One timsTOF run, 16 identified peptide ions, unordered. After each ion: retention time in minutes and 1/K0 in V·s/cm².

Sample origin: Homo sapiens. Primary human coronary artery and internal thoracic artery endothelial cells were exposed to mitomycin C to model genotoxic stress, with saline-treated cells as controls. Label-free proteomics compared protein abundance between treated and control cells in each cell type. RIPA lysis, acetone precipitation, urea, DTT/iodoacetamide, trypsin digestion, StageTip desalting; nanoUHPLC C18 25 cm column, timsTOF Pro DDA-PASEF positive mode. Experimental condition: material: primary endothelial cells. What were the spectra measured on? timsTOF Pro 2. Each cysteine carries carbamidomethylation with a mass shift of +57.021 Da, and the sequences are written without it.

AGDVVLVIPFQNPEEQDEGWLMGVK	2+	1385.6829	61.4	1.383
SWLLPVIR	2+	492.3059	54.2	0.835
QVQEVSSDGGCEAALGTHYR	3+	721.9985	16.2	0.967
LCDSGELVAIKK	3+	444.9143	18.8	0.767
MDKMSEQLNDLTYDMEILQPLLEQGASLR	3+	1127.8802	62.5	1.095
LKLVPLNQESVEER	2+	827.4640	29.2	1.061
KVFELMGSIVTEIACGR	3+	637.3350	57.8	0.854
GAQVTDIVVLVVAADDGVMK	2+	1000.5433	61.8	1.273
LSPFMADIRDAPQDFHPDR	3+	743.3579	40.0	0.973
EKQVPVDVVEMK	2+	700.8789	22.9	0.992
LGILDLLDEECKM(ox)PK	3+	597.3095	54.6	0.842
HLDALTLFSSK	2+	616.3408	39.7	0.930
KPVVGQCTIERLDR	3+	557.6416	16.4	0.851
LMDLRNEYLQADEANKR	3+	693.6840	25.8	0.945
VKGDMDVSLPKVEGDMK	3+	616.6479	27.2	0.922
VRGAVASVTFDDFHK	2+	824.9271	24.4	1.062